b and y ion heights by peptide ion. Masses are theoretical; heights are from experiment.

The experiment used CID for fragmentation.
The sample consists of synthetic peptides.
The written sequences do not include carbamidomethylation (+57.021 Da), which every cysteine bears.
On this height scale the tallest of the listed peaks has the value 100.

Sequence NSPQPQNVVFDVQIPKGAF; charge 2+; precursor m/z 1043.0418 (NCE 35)
[
- 294.145 -> I=1 (y3)
- 299.135 -> I=1 (b3)
- 422.240 -> I=2 (y4)
- 427.194 -> I=2 (b4)
- 519.293 -> I=43 (y5)
- 524.246 -> I=1 (b5)
- 561.303 -> I=1 (y10 2+)
- 610.837 -> I=1 (y11 2+)
- 632.377 -> I=9 (y6)
- 652.305 -> I=1 (b6)
- 660.372 -> I=1 (y12 2+)
- 717.393 -> I=1 (y13 2+)
- 760.435 -> I=5 (y7)
- 766.348 -> I=1 (b7)
- 781.422 -> I=1 (y14 2+)
- 829.949 -> I=15 (y15 2+)
- 859.504 -> I=15 (y8)
- 865.416 -> I=4 (b8)
- 896.473 -> I=2 (b16 2+)
- 924.984 -> I=2 (b17 2+)
- 942.504 -> I=100 (y17 2+)
- 960.502 -> I=13 (b18 2+)
- 964.485 -> I=7 (b9)
- 974.531 -> I=10 (y9)
- 986.020 -> I=12 (y18 2+)
- 1111.553 -> I=2 (b10)
- 1121.599 -> I=14 (y10)
- 1220.667 -> I=13 (y11)
- 1226.580 -> I=6 (b11)
- 1319.736 -> I=3 (y12)
- 1325.648 -> I=6 (b12)
- 1433.779 -> I=4 (y13)
- 1453.707 -> I=8 (b13)
- 1561.837 -> I=1 (y14)
- 1566.791 -> I=35 (b14)
- 1658.890 -> I=21 (y15)
- 1663.844 -> I=1 (b15)
- 1786.949 -> I=1 (y16)
- 1884.001 -> I=1 (y17)
]

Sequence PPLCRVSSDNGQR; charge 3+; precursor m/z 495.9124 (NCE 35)
[
- 175.119 -> I=1 (y1)
- 195.113 -> I=1 (b2)
- 237.625 -> I=1 (y4 2+)
- 295.138 -> I=1 (y5 2+)
- 303.178 -> I=1 (y2)
- 308.197 -> I=1 (b3)
- 312.668 -> I=2 (b5 2+)
- 338.654 -> I=1 (y6 2+)
- 360.199 -> I=1 (y3)
- 362.202 -> I=1 (b6 2+)
- 382.170 -> I=1 (y7 2+)
- 405.718 -> I=1 (b7 2+)
- 431.704 -> I=1 (y8 2+)
- 449.234 -> I=1 (b8 2+)
- 468.228 -> I=1 (b4)
- 474.242 -> I=14 (y4)
- 506.748 -> I=13 (b9 2+)
- 509.755 -> I=1 (y9 2+)
- 563.769 -> I=1 (b10 2+)
- 589.770 -> I=7 (y10 2+)
- 592.280 -> I=1 (b11 2+)
- 624.329 -> I=1 (b5)
- 646.312 -> I=18 (y11 2+)
- 656.309 -> I=3 (b12 2+)
- 676.301 -> I=1 (y6)
- 694.839 -> I=100 (y12 2+)
- 723.397 -> I=1 (b6)
- 763.333 -> I=1 (y7)
- 810.429 -> I=1 (b7)
- 862.401 -> I=1 (y8)
- 897.461 -> I=1 (b8)
- 1012.488 -> I=1 (b9)
]

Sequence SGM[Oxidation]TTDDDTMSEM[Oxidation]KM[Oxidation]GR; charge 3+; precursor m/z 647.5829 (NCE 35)
[
- 232.140 -> I=1 (y2)
- 254.139 -> I=1 (y4 2+)
- 292.096 -> I=3 (b3)
- 327.657 -> I=1 (y5 2+)
- 379.176 -> I=1 (y3)
- 393.144 -> I=3 (b4)
- 435.694 -> I=3 (y7 2+)
- 494.192 -> I=2 (b5)
- 501.214 -> I=1 (y8 2+)
- 507.271 -> I=1 (y4)
- 551.738 -> I=8 (y9 2+)
- 609.218 -> I=7 (b6)
- 609.252 -> I=7 (y10 2+)
- 654.306 -> I=1 (y5)
- 666.765 -> I=8 (y11 2+)
- 724.245 -> I=36 (b7)
- 724.279 -> I=36 (y12 2+)
- 774.802 -> I=45 (y13 2+)
- 781.786 -> I=1 (b14 2+)
- 783.349 -> I=83 (y6)
- 825.326 -> I=100 (y14 2+)
- 839.272 -> I=1 (b8)
- 855.304 -> I=1 (b15 2+)
- 870.381 -> I=1 (y7)
- 883.815 -> I=1 (b16 2+)
- 898.844 -> I=18 (y15 2+)
- 927.355 -> I=3 (y16 2+)
- 940.320 -> I=1 (b9)
- 1001.421 -> I=1 (y8)
- 1071.360 -> I=1 (b10)
- 1102.469 -> I=1 (y9)
- 1158.393 -> I=1 (b11)
- 1217.496 -> I=1 (y10)
- 1287.435 -> I=1 (b12)
- 1332.523 -> I=1 (y11)
- 1447.550 -> I=1 (y12)
- 1562.566 -> I=1 (b14)
]

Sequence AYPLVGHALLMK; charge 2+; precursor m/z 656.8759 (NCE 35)
[
- 235.108 -> I=1 (b2)
- 278.153 -> I=1 (y2)
- 332.160 -> I=1 (b3)
- 356.712 -> I=1 (y6 2+)
- 385.223 -> I=1 (y7 2+)
- 391.237 -> I=1 (y3)
- 434.757 -> I=1 (y8 2+)
- 445.245 -> I=2 (b4)
- 491.299 -> I=1 (y9 2+)
- 504.321 -> I=1 (y4)
- 518.303 -> I=1 (b10 2+)
- 539.826 -> I=100 (y10 2+)
- 544.313 -> I=4 (b5)
- 575.359 -> I=2 (y5)
- 583.823 -> I=1 (b11 2+)
- 601.334 -> I=1 (b6)
- 621.357 -> I=2 (y11 2+)
- 712.417 -> I=3 (y6)
- 738.393 -> I=1 (b7)
- 769.439 -> I=9 (y7)
- 809.430 -> I=1 (b8)
- 868.507 -> I=6 (y8)
- 922.515 -> I=2 (b9)
- 981.591 -> I=2 (y9)
- 1035.599 -> I=2 (b10)
- 1078.644 -> I=6 (y10)
- 1166.639 -> I=2 (b11)
]

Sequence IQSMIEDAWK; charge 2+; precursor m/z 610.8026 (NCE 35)
[
- 242.150 -> I=21 (b2)
- 329.182 -> I=5 (b3)
- 333.192 -> I=2 (y2)
- 381.195 -> I=1 (y6 2+)
- 404.229 -> I=3 (y3)
- 460.222 -> I=3 (b4)
- 490.231 -> I=1 (y8 2+)
- 519.256 -> I=4 (y4)
- 554.261 -> I=9 (y9 2+)
- 573.307 -> I=4 (b5)
- 648.299 -> I=12 (y5)
- 702.349 -> I=2 (b6)
- 761.383 -> I=12 (y6)
- 817.376 -> I=3 (b7)
- 888.413 -> I=2 (b8)
- 892.423 -> I=12 (y7)
- 979.455 -> I=100 (y8)
- 1074.492 -> I=5 (b9)
- 1107.514 -> I=2 (y9)
]

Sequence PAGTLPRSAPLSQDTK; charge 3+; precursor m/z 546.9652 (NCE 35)
[
- 169.097 -> I=3 (b2)
- 182.097 -> I=1 (y3 2+)
- 226.119 -> I=1 (b3)
- 248.160 -> I=14 (y2)
- 327.166 -> I=2 (b4)
- 346.185 -> I=1 (y6 2+)
- 347.206 -> I=1 (b7 2+)
- 363.187 -> I=1 (y3)
- 390.722 -> I=1 (b8 2+)
- 394.711 -> I=2 (y7 2+)
- 426.240 -> I=3 (b9 2+)
- 430.230 -> I=1 (y8 2+)
- 440.250 -> I=2 (b5)
- 473.746 -> I=1 (y9 2+)
- 474.767 -> I=1 (b10 2+)
- 491.246 -> I=1 (y4)
- 531.309 -> I=2 (b11 2+)
- 574.825 -> I=1 (b12 2+)
- 578.278 -> I=2 (y5)
- 600.323 -> I=11 (y11 2+)
- 638.854 -> I=1 (b13 2+)
- 656.865 -> I=7 (y12 2+)
- 691.362 -> I=1 (y6)
- 693.404 -> I=1 (b7)
- 696.367 -> I=44 (b14 2+)
- 707.388 -> I=5 (y13 2+)
- 735.899 -> I=100 (y14 2+)
- 746.891 -> I=1 (b15 2+)
- 771.418 -> I=60 (y15 2+)
- 780.436 -> I=1 (b8)
- 788.415 -> I=4 (y7)
- 851.473 -> I=3 (b9)
- 859.452 -> I=1 (y8)
- 946.484 -> I=1 (y9)
- 948.526 -> I=1 (b10)
- 1061.610 -> I=1 (b11)
- 1276.701 -> I=1 (b13)
- 1312.722 -> I=1 (y12)
- 1413.770 -> I=1 (y13)
]

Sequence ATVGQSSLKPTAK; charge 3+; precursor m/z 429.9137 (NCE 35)
[
- 147.113 -> I=1 (y1)
- 160.102 -> I=1 (y3 2+)
- 173.092 -> I=30 (b2)
- 208.629 -> I=1 (y4 2+)
- 272.676 -> I=2 (y5 2+)
- 329.182 -> I=2 (b4)
- 329.218 -> I=2 (y6 2+)
- 372.734 -> I=38 (y7 2+)
- 416.250 -> I=5 (y4)
- 436.745 -> I=1 (b9 2+)
- 457.241 -> I=1 (b5)
- 480.280 -> I=3 (y9 2+)
- 485.272 -> I=1 (b10 2+)
- 508.790 -> I=82 (y10 2+)
- 535.796 -> I=1 (b11 2+)
- 544.273 -> I=4 (b6)
- 544.345 -> I=4 (y5)
- 558.325 -> I=100 (y11 2+)
- 571.314 -> I=4 (b12 2+)
- 608.848 -> I=12 (y12 2+)
- 631.305 -> I=1 (b7)
- 657.429 -> I=1 (y6)
- 744.389 -> I=1 (b8)
- 744.461 -> I=1 (y7)
- 831.493 -> I=1 (y8)
- 872.484 -> I=1 (b9)
- 959.552 -> I=1 (y9)
- 969.536 -> I=1 (b10)
- 1016.573 -> I=1 (y10)
]

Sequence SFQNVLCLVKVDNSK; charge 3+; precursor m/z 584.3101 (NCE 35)
[
- 232.111 -> I=1 (y4 2+)
- 234.145 -> I=1 (y2)
- 235.108 -> I=7 (b2)
- 345.693 -> I=5 (y6 2+)
- 348.188 -> I=1 (y3)
- 363.166 -> I=2 (b3)
- 395.227 -> I=1 (y7 2+)
- 451.769 -> I=2 (y8 2+)
- 463.215 -> I=2 (y4)
- 477.209 -> I=2 (b4)
- 531.784 -> I=9 (y9 2+)
- 562.283 -> I=5 (y5)
- 576.278 -> I=9 (b5)
- 588.326 -> I=2 (y10 2+)
- 595.324 -> I=1 (b10 2+)
- 637.860 -> I=5 (y11 2+)
- 689.362 -> I=2 (b6)
- 690.378 -> I=4 (y6)
- 694.882 -> I=47 (y12 2+)
- 702.371 -> I=1 (b12 2+)
- 758.911 -> I=100 (y13 2+)
- 759.393 -> I=100 (b13 2+)
- 789.446 -> I=6 (y7)
- 802.909 -> I=1 (b14 2+)
- 832.445 -> I=1 (y14 2+)
- 849.392 -> I=1 (b7)
- 902.531 -> I=2 (y8)
- 962.476 -> I=1 (b8)
- 1061.545 -> I=1 (b9)
- 1062.561 -> I=1 (y9)
- 1175.645 -> I=1 (y10)
- 1189.640 -> I=1 (b10)
]

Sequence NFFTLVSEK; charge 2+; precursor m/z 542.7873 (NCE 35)
[
- 231.632 -> I=1 (y4 2+)
- 262.119 -> I=28 (b2)
- 276.155 -> I=1 (y2)
- 288.174 -> I=1 (y5 2+)
- 338.697 -> I=1 (y6 2+)
- 363.187 -> I=19 (y3)
- 409.187 -> I=16 (b3)
- 412.232 -> I=1 (y7 2+)
- 462.256 -> I=8 (y4)
- 485.766 -> I=5 (y8 2+)
- 510.235 -> I=4 (b4)
- 575.340 -> I=7 (y5)
- 623.319 -> I=2 (b5)
- 676.388 -> I=26 (y6)
- 722.387 -> I=9 (b6)
- 809.419 -> I=1 (b7)
- 823.456 -> I=100 (y7)
- 938.462 -> I=1 (b8)
- 970.524 -> I=1 (y8)
]

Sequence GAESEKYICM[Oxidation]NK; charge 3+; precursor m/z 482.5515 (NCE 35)
[
- 129.066 -> I=1 (b2)
- 147.113 -> I=1 (y1)
- 258.108 -> I=4 (b3)
- 261.156 -> I=1 (y2)
- 284.615 -> I=2 (y4 2+)
- 301.643 -> I=1 (b6 2+)
- 341.157 -> I=3 (y5 2+)
- 345.140 -> I=2 (b4)
- 383.174 -> I=1 (b7 2+)
- 408.191 -> I=1 (y3)
- 422.688 -> I=2 (y6 2+)
- 474.183 -> I=2 (b5)
- 486.736 -> I=1 (y7 2+)
- 519.732 -> I=1 (b9 2+)
- 551.257 -> I=12 (y8 2+)
- 568.222 -> I=17 (y4)
- 593.249 -> I=1 (b10 2+)
- 594.773 -> I=62 (y9 2+)
- 602.278 -> I=1 (b6)
- 650.271 -> I=26 (b11 2+)
- 659.294 -> I=100 (y10 2+)
- 681.306 -> I=2 (y5)
- 694.813 -> I=1 (y11 2+)
- 765.341 -> I=5 (b7)
- 844.369 -> I=1 (y6)
- 878.425 -> I=1 (b8)
- 972.464 -> I=1 (y7)
- 1038.456 -> I=1 (b9)
]